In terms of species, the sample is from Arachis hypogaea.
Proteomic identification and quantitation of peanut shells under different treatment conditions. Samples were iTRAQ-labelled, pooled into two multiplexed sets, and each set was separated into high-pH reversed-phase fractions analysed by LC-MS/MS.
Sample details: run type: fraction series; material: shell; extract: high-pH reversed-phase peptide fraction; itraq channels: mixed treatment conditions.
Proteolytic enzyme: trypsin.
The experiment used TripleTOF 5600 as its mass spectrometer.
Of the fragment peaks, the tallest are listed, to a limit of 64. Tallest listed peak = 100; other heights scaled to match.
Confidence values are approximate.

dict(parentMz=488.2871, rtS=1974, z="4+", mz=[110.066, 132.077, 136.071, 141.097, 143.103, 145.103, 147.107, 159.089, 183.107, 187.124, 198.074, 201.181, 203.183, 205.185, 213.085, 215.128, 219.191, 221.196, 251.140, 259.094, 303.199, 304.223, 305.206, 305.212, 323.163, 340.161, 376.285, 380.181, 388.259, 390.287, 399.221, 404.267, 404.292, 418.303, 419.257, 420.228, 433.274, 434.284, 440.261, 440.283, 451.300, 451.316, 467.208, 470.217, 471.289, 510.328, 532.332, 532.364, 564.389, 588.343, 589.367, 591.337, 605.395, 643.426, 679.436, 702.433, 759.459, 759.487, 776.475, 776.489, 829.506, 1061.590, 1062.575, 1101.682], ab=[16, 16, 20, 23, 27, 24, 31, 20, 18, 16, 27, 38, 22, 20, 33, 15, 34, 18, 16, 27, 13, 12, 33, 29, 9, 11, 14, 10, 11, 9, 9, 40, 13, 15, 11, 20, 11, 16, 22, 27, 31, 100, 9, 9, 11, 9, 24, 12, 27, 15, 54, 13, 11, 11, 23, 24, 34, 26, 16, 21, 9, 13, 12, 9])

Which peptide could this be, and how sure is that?
1. [+304.2054]-VQGLGMGGGLPDLK[+304.2054]	very high, 98%

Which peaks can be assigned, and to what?
451.316 = y1 | 589.367 = b3 | 759.459 = b5 | 305.212 = intact tag | 532.332 = b2 | 702.433 = b4 | 679.436 = y3 | 776.489 = y4 | 434.284 = y1-NH3 | 376.285 = a1 | 1061.590 = b9

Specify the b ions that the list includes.
b2, b3, b4, b5 and b9.